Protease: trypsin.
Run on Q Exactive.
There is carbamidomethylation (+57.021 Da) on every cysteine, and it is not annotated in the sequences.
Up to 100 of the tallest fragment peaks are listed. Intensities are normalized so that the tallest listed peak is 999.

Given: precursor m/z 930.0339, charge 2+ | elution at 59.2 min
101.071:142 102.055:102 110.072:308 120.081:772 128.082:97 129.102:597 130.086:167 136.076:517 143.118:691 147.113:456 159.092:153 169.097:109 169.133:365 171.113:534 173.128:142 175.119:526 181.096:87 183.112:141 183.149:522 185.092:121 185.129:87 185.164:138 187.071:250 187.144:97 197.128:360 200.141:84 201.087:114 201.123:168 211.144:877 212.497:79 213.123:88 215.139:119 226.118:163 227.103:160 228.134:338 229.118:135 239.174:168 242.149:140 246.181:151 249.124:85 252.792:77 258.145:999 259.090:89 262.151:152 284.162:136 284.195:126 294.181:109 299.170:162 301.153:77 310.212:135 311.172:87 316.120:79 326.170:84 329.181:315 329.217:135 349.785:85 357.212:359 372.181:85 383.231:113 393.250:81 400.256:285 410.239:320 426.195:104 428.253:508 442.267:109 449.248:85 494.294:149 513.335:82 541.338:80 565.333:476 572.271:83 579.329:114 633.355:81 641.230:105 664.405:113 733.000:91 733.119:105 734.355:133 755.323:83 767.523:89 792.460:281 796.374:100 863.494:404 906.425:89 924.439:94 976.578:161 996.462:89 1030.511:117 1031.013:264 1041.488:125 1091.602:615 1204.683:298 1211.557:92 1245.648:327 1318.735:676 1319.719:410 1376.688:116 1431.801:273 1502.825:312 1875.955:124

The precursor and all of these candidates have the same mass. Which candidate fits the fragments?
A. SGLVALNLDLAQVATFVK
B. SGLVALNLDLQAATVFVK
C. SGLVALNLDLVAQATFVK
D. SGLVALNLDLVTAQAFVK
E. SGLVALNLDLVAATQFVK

SGLVALNLDLAQVATFVK, labeled A.

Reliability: very strong
Assigned peaks: {"101.071": "imm. Q", "120.081": "imm. F", "129.102": "y(1)-H2O", "130.086": "y(1)-NH3", "147.113": "y(1)", "246.181": "y(2)", "258.145": "b(3)", "284.195": "internal LVA", "299.170": "internal ALN", "329.217": "a(4)", "357.212": "b(4)", "393.250": "y(3)", "400.256": "a(5)", "410.239": "b(5)-H2O", "428.253": "b(5)", "494.294": "y(4)", "513.335": "a(6)", "541.338": "b(6)", "565.333": "y(5)", "664.405": "y(6)", "792.460": "y(7)", "863.494": "y(8)", "976.578": "y(9)", "1091.602": "y(10)", "1204.683": "y(11)", "1318.735": "y(12)", "1431.801": "y(13)"}